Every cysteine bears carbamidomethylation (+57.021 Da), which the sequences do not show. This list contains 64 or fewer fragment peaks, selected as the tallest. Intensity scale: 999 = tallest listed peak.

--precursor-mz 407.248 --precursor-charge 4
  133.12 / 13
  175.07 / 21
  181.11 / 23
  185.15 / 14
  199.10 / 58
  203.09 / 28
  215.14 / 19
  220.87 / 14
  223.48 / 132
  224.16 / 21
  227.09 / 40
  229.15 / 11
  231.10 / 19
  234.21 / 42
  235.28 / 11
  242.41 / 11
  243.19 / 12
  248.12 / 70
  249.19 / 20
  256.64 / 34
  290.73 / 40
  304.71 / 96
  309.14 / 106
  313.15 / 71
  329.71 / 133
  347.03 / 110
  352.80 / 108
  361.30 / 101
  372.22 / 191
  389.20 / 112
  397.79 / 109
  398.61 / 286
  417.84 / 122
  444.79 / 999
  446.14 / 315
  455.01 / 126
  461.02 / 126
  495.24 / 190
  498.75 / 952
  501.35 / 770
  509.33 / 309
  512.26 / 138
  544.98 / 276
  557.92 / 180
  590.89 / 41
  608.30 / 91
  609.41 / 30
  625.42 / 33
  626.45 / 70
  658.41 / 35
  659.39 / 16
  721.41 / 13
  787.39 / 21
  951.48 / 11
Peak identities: y1 (181.11) | y2 (309.14) | y3 (446.14) | y3++ (223.48) | y5 (658.41) | y5++ (329.71) | y6 (787.39) | y7++ (444.79) | y8++ (501.35) | y9++ (557.92) | y9+++ (372.22) | y10++ (626.45) | y11+++ (461.02) | y12+++ (498.75) | b4 (512.26) | b4++ (256.64) | b5 (625.42) | b5++ (313.15) | b10++ (590.89) | b4-NH3 (495.24) | b5-NH3 (608.30) | b5-NH3 iso1 (609.41) | y5 iso1 (659.39)
Candidate: K[Label:2H(4)]LEHLITELVHQR[Label:13C(6)], secure
Modifications: a SILAC label on K1 and a heavy SILAC label on R13; Elemental formula: C66[13C]6H118[2H]4N22O20; Calculated mass: 1624.9658 Da; Bond coverage: 11 of 12; Protein's organism: Homo sapiens

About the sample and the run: Sample from Homo sapiens. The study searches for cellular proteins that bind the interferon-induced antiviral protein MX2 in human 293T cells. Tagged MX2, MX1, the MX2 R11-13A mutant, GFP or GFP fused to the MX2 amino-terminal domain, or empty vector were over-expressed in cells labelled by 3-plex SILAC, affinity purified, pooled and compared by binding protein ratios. Conditions of this sample: strain: 293T; material: cell lysate; extract: streptavidin affinity purification. Protease: trypsin. Analysis was carried out on LTQ Orbitrap Velos. Expect fragment mass errors of up to 0.5 m/z.